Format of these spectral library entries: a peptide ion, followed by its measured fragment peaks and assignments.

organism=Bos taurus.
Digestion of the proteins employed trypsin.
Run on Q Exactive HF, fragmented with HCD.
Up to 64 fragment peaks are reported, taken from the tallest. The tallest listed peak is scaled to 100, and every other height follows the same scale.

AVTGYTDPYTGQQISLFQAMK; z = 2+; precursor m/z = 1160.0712
147.112 10 y1
230.738 9
256.380 9
280.143 8
289.155 12
303.964 19
304.008 29
311.172 13 b4-18
322.138 15 int(TGY)
329.184 12 b4
349.191 17 y3
464.249 16 a5
492.242 13 b5
520.205 12
538.216 27
624.316 32 y5
689.357 16
690.314 17 b7-18
806.412 20 y14^2+
824.436 39 y7
882.444 11
937.512 14 y8
968.444 10 b9
1065.581 10 y9
1142.566 10
1250.671 29 y11
1251.655 18
1335.699 13
1351.707 18 y12
1352.706 21 y12 iso1
1353.669 11
1422.620 100
1535.688 21
1611.822 73 y14
1726.831 20 y15
1727.855 18
1827.888 21 y16
1828.915 19
Confidence: almost certain

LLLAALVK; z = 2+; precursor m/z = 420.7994
145.898 5
147.113 6 y1
149.023 25
166.159 5
181.043 18
197.153 6
199.180 70 a2
226.180 47
227.175 22 b2
240.196 100
244.154 19
246.181 10 y2
256.165 19 int(LAA)
264.115 5
288.164 7
303.975 33
304.018 12
355.237 5 int(AALV)
358.246 7
369.250 16 int(LLAA)
397.281 7
404.945 6
406.921 13
422.956 14
430.303 10 y4
440.322 5
468.314 7
501.340 15 y5
531.723 7
614.422 87 y6
691.351 9
691.503 14
727.510 17 y7
728.503 5
771.768 5
Confidence: almost certain

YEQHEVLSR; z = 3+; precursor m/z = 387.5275
141.102 17
147.044 19
147.113 34
172.302 9
173.130 11
175.118 44 y1
183.113 12
197.128 12
197.696 9
201.123 100
204.133 13
207.112 10
216.070 59
216.097 74
229.117 12
244.166 12
251.102 20
262.150 14 y2
265.118 22 a2
265.679 12
272.170 16
273.150 33
282.636 20
288.202 32
303.990 44
310.137 10
336.115 17
341.217 50
348.191 10
370.706 33 y6^2+
375.237 21 y3
425.728 18 y7-18^2+
426.222 28 y7-17^2+
427.206 21
440.277 15
441.213 12 b7-18^2+
473.547 15
474.300 30 y4
479.553 33
490.248 33 y8-18^2+
496.250 22
499.257 12 y8^2+
545.291 59
574.312 14
603.344 36 y5
660.357 13
740.401 16 y6
830.467 12
954.542 10
1111.508 12
Confidence: almost certain